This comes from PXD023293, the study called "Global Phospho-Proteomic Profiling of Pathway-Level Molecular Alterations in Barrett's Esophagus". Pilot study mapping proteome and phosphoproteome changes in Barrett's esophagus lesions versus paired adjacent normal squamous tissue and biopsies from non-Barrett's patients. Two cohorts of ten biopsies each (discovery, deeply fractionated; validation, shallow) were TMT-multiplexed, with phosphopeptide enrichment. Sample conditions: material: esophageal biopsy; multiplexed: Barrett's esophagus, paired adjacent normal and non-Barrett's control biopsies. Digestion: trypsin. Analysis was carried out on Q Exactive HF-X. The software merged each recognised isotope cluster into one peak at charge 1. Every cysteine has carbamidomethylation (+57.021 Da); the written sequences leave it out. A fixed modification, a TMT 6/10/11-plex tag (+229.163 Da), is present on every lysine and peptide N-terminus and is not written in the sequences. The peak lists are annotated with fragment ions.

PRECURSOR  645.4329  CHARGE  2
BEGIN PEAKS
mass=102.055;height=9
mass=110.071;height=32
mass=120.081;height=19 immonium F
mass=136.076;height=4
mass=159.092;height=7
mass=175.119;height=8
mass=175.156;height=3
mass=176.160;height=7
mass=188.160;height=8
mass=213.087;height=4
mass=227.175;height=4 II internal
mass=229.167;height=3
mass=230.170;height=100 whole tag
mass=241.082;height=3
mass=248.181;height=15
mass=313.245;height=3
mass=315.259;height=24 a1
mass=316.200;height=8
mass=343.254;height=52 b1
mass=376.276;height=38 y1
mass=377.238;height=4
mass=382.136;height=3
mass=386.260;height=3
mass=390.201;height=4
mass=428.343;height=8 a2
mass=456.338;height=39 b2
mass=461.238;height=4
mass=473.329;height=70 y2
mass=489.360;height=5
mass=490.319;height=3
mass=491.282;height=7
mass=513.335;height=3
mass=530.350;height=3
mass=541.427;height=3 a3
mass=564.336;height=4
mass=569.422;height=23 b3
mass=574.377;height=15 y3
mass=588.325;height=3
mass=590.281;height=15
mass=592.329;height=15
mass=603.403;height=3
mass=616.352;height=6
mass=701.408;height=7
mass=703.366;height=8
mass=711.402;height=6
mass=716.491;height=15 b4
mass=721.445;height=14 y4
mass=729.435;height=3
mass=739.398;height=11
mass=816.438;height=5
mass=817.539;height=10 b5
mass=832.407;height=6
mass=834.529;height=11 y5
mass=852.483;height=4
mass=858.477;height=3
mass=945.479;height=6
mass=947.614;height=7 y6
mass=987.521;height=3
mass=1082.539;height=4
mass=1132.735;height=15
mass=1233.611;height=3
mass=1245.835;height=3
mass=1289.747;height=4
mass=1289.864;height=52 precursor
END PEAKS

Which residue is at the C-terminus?
Lysine (K).

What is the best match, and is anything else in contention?
LIIFTPK (99%)

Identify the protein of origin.
2-oxoglutarate dehydrogenase-like, mitochondrial (OGDHL, Q9ULD0), residues 840 to 846; the same sequence is also encoded elsewhere (other genes: 1).

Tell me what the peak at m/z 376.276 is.
Identity of m/z 376.276: y1 - the last residue (K), charge 1+.